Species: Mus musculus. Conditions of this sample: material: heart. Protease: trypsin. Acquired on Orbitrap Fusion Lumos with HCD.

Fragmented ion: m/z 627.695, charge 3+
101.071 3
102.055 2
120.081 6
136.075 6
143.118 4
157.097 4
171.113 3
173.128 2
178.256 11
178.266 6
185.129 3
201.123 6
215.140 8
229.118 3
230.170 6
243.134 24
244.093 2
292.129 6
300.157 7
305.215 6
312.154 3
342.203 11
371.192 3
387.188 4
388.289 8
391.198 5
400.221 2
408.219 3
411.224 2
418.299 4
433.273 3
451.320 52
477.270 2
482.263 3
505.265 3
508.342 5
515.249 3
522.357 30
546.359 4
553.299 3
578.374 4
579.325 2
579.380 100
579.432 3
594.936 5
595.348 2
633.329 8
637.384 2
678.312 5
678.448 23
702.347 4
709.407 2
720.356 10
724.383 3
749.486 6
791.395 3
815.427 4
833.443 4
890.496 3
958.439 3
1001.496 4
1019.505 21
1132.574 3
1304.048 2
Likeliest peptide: LEVYQSIADLAVGAK[TMTpro] - 99%
Modified residues: a TMTpro tag on K15; Calculated mass: 1880.0580 Da; Matched intensity: 77%; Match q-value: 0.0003; Source protein: Myosin-binding protein C, cardiac-type (Mybpc3, O70468); Species: Mus musculus; Neutral mass: 1880.063 Da; Residues the ladder does not order: L1-E2, A8-D9
Ions assigned:
- 101.071: immonium Q
- 102.055: immonium E
- 136.075: immonium Y
- 143.118: internal AV-CO
- 157.097: internal VG
- 171.113: internal AV
- 173.128: internal SI-CO
- 185.129: internal IA
- 201.123: internal SI
- 215.140: a2
- 229.118: internal EV
- 243.134: b2
- 292.129: internal YQ
- 300.157: internal IAD
- 305.215: intact tag
- 342.203: b3
- 371.192: internal ADLA
- 387.188: internal SIAD
- 391.198: internal VYQ
- 400.221: internal QSIA
- 451.320: y1
- 477.270: a4
- 505.265: b4
- 522.357: y2
- 579.380: y3
- 633.329: b5
- 678.448: y4
- 702.347: b6-H2O
- 720.356: b6
- 749.486: y5
- 815.427: b7-H2O
- 833.443: b7
- 1001.496: b9-H2O
- 1019.505: b9